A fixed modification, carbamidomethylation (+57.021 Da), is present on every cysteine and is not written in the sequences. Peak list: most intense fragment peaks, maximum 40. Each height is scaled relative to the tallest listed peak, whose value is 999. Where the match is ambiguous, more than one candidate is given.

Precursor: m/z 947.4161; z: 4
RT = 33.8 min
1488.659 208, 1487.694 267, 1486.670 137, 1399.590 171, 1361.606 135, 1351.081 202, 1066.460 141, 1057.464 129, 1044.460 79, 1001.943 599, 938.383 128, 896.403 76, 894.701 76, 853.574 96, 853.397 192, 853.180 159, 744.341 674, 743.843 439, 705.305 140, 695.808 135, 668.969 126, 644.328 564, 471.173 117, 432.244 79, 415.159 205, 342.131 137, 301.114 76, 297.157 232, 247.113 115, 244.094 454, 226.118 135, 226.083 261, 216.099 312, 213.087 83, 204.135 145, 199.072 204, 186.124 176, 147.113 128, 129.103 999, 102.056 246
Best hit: NEGNLENEGKPEDEVEPDDEGKSDEEEKPDVEGK at M+1
Match confidence: 0.90
Modified residues: none | Elemental formula: C153H237N41O71 | Monoisotopic mass: 3784.6195 Da | Matched intensity: 67% | Bonds covered: 12 of 33 | Species: Homo sapiens | Observed mass: 3785.635 Da (M+1 peak) | Order not shown by the fragments: N1-E2, L5-K10, P11-E14, P17-K22, S23-K28, P29-D30, V31-E32
Marked peaks:
129.10: y1-H2O
744.34: y20(3+)
1001.94: y18(2+)
644.33: y6
244.09: b2
216.10: a2
226.08: b2-H2O
102.06: E immonium
415.16: b4
1351.08: y24(2+)
186.12: y2-H2O
204.14: y2
1066.46: y19(2+)
705.31: b13-NH3(2+)
342.13: internal-PED
1361.61: y12
1057.46: y19-H2O(2+)
147.11: y1
471.17: internal-PEDE
213.09: internal-PD
432.24: y4
301.11: b3

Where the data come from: Source species: Homo sapiens. Peptides were produced with trypsin as the protease. Peptides were fragmented with HCD.